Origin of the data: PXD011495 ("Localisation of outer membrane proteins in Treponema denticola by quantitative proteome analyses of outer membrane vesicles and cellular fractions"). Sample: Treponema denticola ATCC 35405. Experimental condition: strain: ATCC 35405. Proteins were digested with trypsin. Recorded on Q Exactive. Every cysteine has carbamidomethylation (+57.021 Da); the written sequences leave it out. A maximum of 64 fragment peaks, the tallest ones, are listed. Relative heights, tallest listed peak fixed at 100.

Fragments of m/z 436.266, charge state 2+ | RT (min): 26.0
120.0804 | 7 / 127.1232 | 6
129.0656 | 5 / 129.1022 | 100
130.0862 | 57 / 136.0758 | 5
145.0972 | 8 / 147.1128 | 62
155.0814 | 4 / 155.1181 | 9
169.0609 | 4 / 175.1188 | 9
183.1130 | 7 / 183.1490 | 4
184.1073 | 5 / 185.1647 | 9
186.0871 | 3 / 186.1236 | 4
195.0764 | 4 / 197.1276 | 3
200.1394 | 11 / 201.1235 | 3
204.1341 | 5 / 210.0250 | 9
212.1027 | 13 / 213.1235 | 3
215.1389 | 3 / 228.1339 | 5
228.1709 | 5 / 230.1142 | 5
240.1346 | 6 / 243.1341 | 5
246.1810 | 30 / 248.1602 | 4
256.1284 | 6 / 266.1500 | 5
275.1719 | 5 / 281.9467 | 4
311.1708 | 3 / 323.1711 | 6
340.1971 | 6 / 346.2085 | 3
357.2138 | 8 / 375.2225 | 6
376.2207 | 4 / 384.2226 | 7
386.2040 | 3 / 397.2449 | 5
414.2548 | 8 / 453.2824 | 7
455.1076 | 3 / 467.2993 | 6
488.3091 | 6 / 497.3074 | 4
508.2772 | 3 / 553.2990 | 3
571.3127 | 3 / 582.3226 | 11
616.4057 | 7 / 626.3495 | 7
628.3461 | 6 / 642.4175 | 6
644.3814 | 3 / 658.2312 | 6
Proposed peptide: APSKLEVK 99%
Formula: C39H70N10O12; Theoretical neutral mass: 870.5175 Da; Intensity explained: 53%; Cleavages seen: 5 of 7; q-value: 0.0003; Protein: Pyridine nucleotide-disulphide oxidoreductase family protein (TDE_1594, Q73MB5); Residues: 415-422; Neutral mass: 870.517 Da; Residues whose order the peaks leave open: A1-S3
Labelled peaks:
y1-H2O: 129.1022
y1: 147.1128
y1-NH3: 130.0862
y2: 246.1810
y3-H2O: 357.2138
b6: 626.3495
y5: 616.4057
b4: 384.2226
y4: 488.3091
y3: 375.2225
b3: 256.1284
y2-H2O: 228.1709
a3: 228.1339
b5: 497.3074